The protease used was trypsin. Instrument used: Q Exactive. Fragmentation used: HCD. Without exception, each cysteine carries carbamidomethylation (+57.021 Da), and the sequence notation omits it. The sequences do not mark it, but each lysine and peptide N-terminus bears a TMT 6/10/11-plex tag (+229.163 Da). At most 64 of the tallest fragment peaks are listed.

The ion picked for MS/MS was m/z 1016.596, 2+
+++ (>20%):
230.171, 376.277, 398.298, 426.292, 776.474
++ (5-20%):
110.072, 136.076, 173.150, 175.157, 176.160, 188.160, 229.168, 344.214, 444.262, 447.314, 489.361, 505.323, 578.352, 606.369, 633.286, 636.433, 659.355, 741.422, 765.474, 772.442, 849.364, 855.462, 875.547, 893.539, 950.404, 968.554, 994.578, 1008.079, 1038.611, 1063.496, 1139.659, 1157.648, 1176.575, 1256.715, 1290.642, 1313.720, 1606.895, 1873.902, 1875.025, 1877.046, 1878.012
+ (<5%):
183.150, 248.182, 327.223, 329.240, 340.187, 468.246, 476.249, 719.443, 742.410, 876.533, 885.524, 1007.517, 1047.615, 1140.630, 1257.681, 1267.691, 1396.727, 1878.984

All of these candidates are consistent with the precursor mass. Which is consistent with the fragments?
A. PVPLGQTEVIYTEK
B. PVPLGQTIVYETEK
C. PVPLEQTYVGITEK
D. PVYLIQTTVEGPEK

C, namely PVPLEQTYVGITEK. How many b and y ions does each candidate match? 8 for A, 8 for B, 19 for C and 5 for D.

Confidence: very high, 99%
Fragment ions:
imm Y	136.076
whole tag	230.171
b1	327.223
int PLE	340.187
y1	376.277
a2	398.298
b2	426.292
int PLEQ	468.246
y2	505.323
y3	606.369
b4	636.433
y4	719.443
b5	765.474
y5	776.474
y6	875.547
b6	893.539
b7	994.578
parent-NH3^2	1008.079
y7	1038.611
y8	1139.659
b8-NH3	1140.630
b8	1157.648
b9	1256.715
y9	1267.691
b10	1313.720
y12	1606.895